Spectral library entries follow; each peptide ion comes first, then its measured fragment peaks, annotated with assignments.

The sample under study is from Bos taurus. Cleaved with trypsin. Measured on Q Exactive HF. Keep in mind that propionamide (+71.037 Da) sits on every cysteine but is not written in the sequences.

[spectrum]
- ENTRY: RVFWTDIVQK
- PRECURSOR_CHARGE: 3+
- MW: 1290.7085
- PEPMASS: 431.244
98.984: 21,
101.071: 6 Q immonium,
120.081: 14 b(2)-17(2+),
123.116: 4,
129.102: 13 y(1)-18,
130.065: 100,
147.113: 14 y(1),
159.091: 38 W immonium,
187.086: 11,
201.124: 10 internal DI-28,
208.953: 17,
210.950: 4,
216.122: 31,
217.082: 6 internal TD,
228.134: 8 internal VQ,
229.118: 8 internal DI,
240.132: 6,
256.176: 13 b(2),
257.160: 10 y(2)-18,
258.144: 24 y(2)-17,
275.171: 16 y(2),
281.168: 13,
303.559: 7,
320.916: 4,
328.188: 5 internal DIV,
374.238: 30 y(3),
375.250: 18 a(3),
403.244: 35 b(3),
472.264: 4,
487.325: 19 y(4),
533.314: 4,
543.302: 9,
561.323: 20,
572.824: 12,
589.321: 18 b(4),
602.348: 22 y(5),
658.331: 6,
703.398: 12 y(6),
771.414: 5,
805.395: 14 b(6)
Confidence: 99%

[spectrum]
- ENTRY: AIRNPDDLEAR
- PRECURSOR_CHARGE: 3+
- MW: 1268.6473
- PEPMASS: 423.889
102.055: 21 E immonium,
110.072: 17,
120.081: 15,
129.102: 33,
130.086: 12,
136.076: 14,
147.113: 24,
157.134: 100 a(2),
158.092: 13 y(1)-17,
175.119: 57 y(1),
185.128: 21 b(2),
185.165: 14,
201.123: 13,
212.962: 15,
213.087: 12 internal PD,
240.099: 46,
246.156: 95 y(2),
295.078: 57,
311.171: 17,
339.168: 12,
341.228: 15 b(3),
357.186: 22 y(3)-18,
360.122: 80,
375.198: 96 y(3),
393.187: 14,
405.228: 16,
406.217: 13,
455.273: 91 b(4),
483.229: 32 internal RNPD,
488.282: 55 y(4),
543.269: 66 y(9)(2+),
596.309: 12,
598.257: 23,
599.812: 21 y(10)(2+),
603.310: 78 y(5),
633.349: 12,
667.344: 13,
718.338: 21 y(6),
764.368: 11 b(7)-18,
782.382: 48 b(7)
Confidence: 99%